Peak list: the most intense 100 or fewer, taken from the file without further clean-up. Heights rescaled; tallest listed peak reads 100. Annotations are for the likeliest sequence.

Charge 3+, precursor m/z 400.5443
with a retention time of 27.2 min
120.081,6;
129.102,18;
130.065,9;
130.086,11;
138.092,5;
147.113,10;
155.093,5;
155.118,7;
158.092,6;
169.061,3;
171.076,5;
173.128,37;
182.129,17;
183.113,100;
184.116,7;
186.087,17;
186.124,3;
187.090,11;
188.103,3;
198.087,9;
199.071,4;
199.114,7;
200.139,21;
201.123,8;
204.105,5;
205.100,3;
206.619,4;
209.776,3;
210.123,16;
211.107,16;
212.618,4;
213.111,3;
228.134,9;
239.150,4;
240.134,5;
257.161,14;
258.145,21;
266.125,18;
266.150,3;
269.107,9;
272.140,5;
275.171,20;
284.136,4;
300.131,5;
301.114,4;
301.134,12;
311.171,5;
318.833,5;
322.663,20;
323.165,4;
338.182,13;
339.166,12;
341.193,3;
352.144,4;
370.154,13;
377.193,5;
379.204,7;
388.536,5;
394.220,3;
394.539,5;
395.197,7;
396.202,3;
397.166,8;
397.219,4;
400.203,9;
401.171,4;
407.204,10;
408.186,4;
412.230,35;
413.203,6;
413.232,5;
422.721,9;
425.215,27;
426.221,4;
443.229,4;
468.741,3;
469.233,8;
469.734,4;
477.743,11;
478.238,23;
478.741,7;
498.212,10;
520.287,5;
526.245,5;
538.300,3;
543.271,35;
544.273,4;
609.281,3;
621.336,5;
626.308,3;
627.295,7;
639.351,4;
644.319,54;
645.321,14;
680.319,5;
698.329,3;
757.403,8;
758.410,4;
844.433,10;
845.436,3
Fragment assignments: 147.113 = y1, 275.171 = y2, 138.092 = y2^2+, 412.230 = y3, 206.619 = y3^2+, 543.271 = y4, 272.140 = y4^2+, 644.319 = y5, 322.663 = y5^2+, 757.403 = y6, 379.204 = y6^2+, 844.433 = y7, 422.721 = y7^2+, 228.134 = b2, 443.229 = b4, 129.102 = y1-H2O, 130.086 = y1-NH3, 257.161 = y2-H2O, 258.145 = y2-NH3, 394.220 = y3-H2O, 526.245 = y4-NH3, 626.308 = y5-H2O, 627.295 = y5-NH3, 477.743 = y8-H2O^2+, 478.238 = y8-NH3^2+, 210.123 = b2-H2O, 211.107 = b2-NH3, 338.182 = b3-H2O, 339.166 = b3-NH3, 425.215 = b4-H2O, 538.300 = b5-H2O, 639.351 = b6-H2O, 200.139 = a2, 394.539 = p-H2O^3+, 173.128 = internal SL-CO, 183.113 = internal SL-H2O, 201.123 = internal SL, 266.125 = internal HQ, 269.107 = internal MH, 352.144 = internal TMH-H2O, 370.154 = internal TMH, 397.166 = internal MHQ, 498.212 = internal TMHQ, 184.116 = internal SL-H2O isotope, 323.165 = y5^2+ isotope, 413.232 = y3 isotope, 426.221 = b4-H2O isotope, 478.741 = y8-NH3^2+ isotope, 544.273 = y4 isotope, 645.321 = y5 isotope, 758.410 = y6 isotope, 845.436 = y7 isotope
Rank 1: QVQSLTMHQK
Probability correct: 99%
Mods: none
Chemical formula: C50H86N16O16S
Explained intensity: 72%
Cleavages seen: 8 of 9
Organism: Trichoplusia ni
Observed mass: 1198.611 Da
Residues the ladder does not order: Q1-V2

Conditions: Sample organism: Trichoplusia ni. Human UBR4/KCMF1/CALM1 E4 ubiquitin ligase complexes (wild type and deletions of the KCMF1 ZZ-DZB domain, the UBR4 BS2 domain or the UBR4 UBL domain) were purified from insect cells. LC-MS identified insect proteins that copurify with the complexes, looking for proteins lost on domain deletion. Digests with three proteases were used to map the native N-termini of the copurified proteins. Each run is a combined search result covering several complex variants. Sample conditions: strain: High Five cells; material: purified recombinant human UBR4/KCMF1/CALM1 complex with copurified insect proteins; extract: HisTrap affinity and size-exclusion purification. Peptides were produced with trypsin as the protease. Spectra from Orbitrap Exploris 480, fragmentation method HCD.